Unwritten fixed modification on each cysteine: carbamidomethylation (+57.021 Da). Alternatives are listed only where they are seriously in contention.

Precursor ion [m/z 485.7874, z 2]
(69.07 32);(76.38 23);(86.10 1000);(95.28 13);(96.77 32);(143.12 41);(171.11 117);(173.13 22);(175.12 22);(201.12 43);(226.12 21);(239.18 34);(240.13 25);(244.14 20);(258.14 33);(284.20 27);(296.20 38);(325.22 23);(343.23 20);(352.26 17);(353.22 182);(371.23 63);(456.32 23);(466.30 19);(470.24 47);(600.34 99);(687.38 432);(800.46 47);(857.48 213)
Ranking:
- IGISIPQSR (prob. 99%)
Monoisotopic mass: 969.5607 Da
Share of listed intensity explained: 91%
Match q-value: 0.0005
Precursor neutral mass: 969.560 Da
Order not shown by the fragments: P6-S8
Ions assigned:
- 175.12: y1
- 244.14: y4²⁺
- 600.34: y5
- 687.38: y6
- 800.46: y7
- 857.48: y8
- 171.11: b2
- 284.20: b3
- 371.23: b4
- 470.24: y4-NH3
- 353.22: b4-H2O
- 466.30: b5-H2O
- 143.12: a2
- 343.23: a4
- 173.13: IS-CO internal
- 201.12: IS internal
- 226.12: PQ internal
- 240.13: GIS-H2O internal
- 258.14: GIS internal
- 86.10: immonium L/I

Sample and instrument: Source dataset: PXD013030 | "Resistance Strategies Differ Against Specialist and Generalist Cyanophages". Sample conditions: organism: Synechococcus; treatment: cyanophage infection. Enzyme used for proteolysis: trypsin. Instrument: Q Exactive (fragmentation by HCD).